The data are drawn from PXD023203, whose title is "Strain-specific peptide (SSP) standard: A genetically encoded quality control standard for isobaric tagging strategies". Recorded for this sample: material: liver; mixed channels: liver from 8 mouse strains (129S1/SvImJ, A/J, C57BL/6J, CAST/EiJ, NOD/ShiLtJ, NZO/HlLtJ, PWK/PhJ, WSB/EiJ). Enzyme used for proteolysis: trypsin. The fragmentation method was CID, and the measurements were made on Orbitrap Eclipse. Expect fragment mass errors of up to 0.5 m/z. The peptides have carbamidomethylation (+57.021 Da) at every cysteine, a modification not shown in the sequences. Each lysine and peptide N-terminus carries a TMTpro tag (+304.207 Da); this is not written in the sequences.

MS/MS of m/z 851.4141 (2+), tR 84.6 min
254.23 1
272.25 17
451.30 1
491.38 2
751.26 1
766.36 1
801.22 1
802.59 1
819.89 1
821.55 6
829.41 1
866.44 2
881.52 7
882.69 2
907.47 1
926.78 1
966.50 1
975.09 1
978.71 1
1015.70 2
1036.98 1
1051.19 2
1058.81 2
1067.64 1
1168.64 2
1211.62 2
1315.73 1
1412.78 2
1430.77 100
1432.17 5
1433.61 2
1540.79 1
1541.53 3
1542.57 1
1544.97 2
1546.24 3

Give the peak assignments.
y2 272.25 | y6 821.55 | b1 491.38 | b5 881.52 | b7 1168.64 | b8 1315.73 | b9 1430.77 | b9-H2O 1412.78 | b5 13C 882.69

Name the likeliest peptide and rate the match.
WTSSDWTFDPR, 0.99

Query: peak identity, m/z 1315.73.
The peak at m/z 1315.73 is the ion b8, which here means the first 8 residues (WTSSDWTF), charge 1+.

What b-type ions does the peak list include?
b1, b5, b7, b8 and b9.